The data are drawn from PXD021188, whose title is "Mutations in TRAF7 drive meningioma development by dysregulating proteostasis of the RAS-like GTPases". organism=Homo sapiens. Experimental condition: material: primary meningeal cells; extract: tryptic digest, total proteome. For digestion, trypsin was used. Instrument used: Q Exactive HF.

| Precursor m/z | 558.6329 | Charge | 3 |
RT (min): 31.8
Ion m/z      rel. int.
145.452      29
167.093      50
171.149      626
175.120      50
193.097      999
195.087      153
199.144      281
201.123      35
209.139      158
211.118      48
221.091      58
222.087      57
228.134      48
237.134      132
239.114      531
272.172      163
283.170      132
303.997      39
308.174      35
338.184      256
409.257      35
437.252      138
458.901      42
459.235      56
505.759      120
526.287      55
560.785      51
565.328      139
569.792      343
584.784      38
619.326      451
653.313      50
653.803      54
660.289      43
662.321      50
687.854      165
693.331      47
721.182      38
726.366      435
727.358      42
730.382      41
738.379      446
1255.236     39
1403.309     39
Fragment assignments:
* 171.149 = a2
* 175.120 = y1
* 199.144 = b2
* 201.123 = int(VT)
* 209.139 = int(HV-CO)
* 211.118 = int(TH-CO)
* 228.134 = int(VQ)
* 237.134 = int(HV)
* 239.114 = int(TH)
* 272.172 = y2
* 283.170 = y4(2+)
* 338.184 = int(VTH)
* 409.257 = a4
* 437.252 = b4
* 505.759 = y9(2+)
* 560.785 = y10-H2O(2+)
* 565.328 = y4
* 569.792 = y10(2+)
* 619.326 = y11(2+)
* 687.854 = y12(2+)
* 738.379 = y13(2+)
Candidates: {"VVTHVQSGTAEHRPR": "99%"}
Calculated monoisotopic mass: 1672.8757 Da
Mass error: +0.7 ppm
Matched intensity: 64%
Taxon: Homo sapiens
Residues whose order the peaks leave open: S7-E11, H12-R13